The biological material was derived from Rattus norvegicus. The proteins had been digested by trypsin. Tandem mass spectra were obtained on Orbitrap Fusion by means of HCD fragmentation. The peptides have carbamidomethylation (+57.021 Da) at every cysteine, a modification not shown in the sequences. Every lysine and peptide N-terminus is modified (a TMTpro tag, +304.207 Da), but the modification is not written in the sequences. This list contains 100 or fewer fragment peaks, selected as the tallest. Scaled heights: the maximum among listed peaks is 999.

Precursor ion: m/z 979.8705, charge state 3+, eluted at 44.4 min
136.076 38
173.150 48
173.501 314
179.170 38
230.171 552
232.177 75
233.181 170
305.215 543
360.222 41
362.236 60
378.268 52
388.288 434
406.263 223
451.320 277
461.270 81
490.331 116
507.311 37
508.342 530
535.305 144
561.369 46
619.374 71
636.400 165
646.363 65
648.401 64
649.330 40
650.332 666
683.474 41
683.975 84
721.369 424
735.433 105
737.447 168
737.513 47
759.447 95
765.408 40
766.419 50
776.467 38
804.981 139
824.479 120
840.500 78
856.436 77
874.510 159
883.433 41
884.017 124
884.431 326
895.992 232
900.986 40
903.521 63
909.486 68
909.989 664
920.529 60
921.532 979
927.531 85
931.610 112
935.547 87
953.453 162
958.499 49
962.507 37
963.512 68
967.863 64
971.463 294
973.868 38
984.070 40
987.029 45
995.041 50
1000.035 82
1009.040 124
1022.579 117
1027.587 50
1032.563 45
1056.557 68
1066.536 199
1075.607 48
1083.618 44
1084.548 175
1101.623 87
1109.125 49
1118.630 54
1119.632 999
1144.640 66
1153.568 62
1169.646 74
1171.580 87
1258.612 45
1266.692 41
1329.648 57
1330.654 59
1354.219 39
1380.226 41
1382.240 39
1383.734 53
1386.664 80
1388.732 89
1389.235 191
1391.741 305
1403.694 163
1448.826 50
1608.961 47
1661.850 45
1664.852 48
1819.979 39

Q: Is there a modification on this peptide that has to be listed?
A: No, there is none to report.

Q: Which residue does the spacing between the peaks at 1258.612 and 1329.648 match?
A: A residue mass of 71.037, that of alanine (A), matches the observed gap of 71.036.

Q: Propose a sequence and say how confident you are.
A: TEDAYSISSAGKPTPSTQGK, high, 99%

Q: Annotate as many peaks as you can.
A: 1119.632 (y8), 921.532 (y6), 650.332 (b3), 909.989 (b12^2+), 305.215 (tag ion), 508.342 (y2), 721.369 (b4), 884.431 (b5), 971.463 (b6), 451.320 (y1), 406.263 (b1), 1066.536 (b7-H2O), 1084.548 (b7), 737.447 (y4), 636.400 (y3), 953.453 (b6-H2O), 535.305 (b2), 804.981 (y10^2+), 884.017 (y12^2+), 1009.040 (b14^2+), 824.479 (y5), 1022.579 (y7), 490.331 (y2-H2O), 1171.580 (b8), 1101.623 (y8-H2O), 927.531 (y13^2+), 1000.035 (b14-H2O^2+), 461.270 (y6^2+), 1386.664 (b11), 840.500 (y11^2+), 856.436 (a5), 619.374 (y3-NH3), 1056.557 (a7), 1144.640 (y17^2+), 648.401 (int. SAGK), 903.521 (y6-H2O), 1153.568 (b8-H2O), 1330.654 (b10 iso1), 1329.648 (b10), 378.268 (a1), 1027.587 (y15^2+), 1109.125 (y16^2+), 1608.961 (y10), 561.369 (int. AGK), 1258.612 (b9), 360.222 (y4-H2O^2+), 900.986 (b12-H2O^2+), 984.070 (y14^2+), 136.076 (Imm-Y), 776.467 (y9^2+), 973.868 (prec-H2O^3+), 507.311 (a2)

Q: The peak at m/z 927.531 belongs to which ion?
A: m/z 927.531 is due to y13^2+, that is, the last 13 residues (SSAGKPTPSTQGK), charge 2+.